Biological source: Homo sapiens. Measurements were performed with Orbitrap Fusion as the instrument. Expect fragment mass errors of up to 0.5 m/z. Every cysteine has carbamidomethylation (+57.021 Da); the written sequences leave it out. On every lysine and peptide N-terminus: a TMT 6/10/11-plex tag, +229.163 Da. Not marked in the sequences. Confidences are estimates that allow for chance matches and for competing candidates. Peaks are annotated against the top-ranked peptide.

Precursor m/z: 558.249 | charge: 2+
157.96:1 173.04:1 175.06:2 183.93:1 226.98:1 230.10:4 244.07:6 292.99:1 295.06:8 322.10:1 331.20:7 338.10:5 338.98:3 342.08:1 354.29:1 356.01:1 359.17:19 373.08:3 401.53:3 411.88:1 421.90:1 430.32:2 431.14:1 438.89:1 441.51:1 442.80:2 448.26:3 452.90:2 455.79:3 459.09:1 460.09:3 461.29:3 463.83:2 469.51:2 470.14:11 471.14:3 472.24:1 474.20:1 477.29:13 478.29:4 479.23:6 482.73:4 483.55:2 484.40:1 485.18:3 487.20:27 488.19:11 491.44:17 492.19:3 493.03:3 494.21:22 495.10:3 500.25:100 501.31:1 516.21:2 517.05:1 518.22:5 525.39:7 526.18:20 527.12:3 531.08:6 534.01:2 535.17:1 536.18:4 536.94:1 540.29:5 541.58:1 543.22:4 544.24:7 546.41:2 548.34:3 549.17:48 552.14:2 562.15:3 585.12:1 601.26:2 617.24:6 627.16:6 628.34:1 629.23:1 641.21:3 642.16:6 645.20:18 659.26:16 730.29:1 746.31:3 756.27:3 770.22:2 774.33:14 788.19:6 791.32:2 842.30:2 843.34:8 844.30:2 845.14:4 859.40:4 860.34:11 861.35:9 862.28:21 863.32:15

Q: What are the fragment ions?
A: 175.06 [y1 +R], 471.14 [y3 +ES[Phospho]], 359.17 [b1 +E], 487.20 [b2 +Q], 544.24 [b3 +G], 645.20 [b4 +T], 774.33 [b5 +E], 244.07 [y2-H3PO4], 373.08 [y3-H3PO4], 474.20 [y4-H3PO4], 659.26 [y6-H3PO4], 470.14 [b2-NH3], 526.18 [b3-H2O], 756.27 [b5-H2O], 843.34 [b6-H3PO4], 331.20 [a1], 746.31 [a5], 549.17 [precursor-H2O^2], 488.19 [b2 isotope], 527.12 [b3-H2O isotope], 844.30 [b6-H3PO4 isotope]

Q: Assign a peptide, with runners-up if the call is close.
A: EQGTES[Phospho]R
P(correct): 99%

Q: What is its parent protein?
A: Lamina-associated polypeptide 2, isoform alpha (TMPO, P42166), residues 151 to 157.

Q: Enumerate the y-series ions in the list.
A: y1 and y3.